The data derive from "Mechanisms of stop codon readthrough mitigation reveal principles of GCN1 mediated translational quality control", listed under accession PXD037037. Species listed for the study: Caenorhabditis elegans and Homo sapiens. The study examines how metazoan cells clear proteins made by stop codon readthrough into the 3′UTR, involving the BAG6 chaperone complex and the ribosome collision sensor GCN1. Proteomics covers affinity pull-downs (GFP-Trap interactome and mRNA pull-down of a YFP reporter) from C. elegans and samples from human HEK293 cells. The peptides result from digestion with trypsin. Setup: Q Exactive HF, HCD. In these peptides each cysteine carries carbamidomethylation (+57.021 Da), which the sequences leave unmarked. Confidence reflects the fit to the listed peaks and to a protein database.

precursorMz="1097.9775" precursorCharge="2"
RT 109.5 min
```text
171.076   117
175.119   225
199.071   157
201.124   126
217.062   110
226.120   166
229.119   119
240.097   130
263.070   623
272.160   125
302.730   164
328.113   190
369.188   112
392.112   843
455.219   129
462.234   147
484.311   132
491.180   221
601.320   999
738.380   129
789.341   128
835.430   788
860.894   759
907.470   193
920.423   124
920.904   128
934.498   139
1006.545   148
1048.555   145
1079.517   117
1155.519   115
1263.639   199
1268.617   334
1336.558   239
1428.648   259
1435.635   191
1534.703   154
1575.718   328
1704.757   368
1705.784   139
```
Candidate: M[Oxidation]DEVEFCGYNVPHPLEDK
Est. probability: 0.99
Runners-up: nothing close
PTMs: oxidation on M1; Elemental formula: C95H139N23O33S2; Calculated monoisotopic mass: 2193.9347 Da; Intensity explained: 58%; Bonds covered: 11 of 17; Source protein: Probable DNA-directed RNA polymerases I and III subunit RPAC2 (rpac-19, P34476); Organism: Caenorhabditis elegans; Measured neutral mass: 2193.940 Da; Order not shown by the fragments: M1-D2, G8-Y9, P14-K18
Labelled peaks: 199.071 -> b2-CH4SO, 201.124 -> internal EV-CO, 229.119 -> internal EV, 263.070 -> b2, 328.113 -> b3-CH4SO, 392.112 -> b3, 491.180 -> b4, 601.320 -> y5, 738.380 -> y6, 835.430 -> y7, 934.498 -> y8, 1048.555 -> y9, 1268.617 -> y11, 1428.648 -> y12, 1575.718 -> y13, 1704.757 -> y14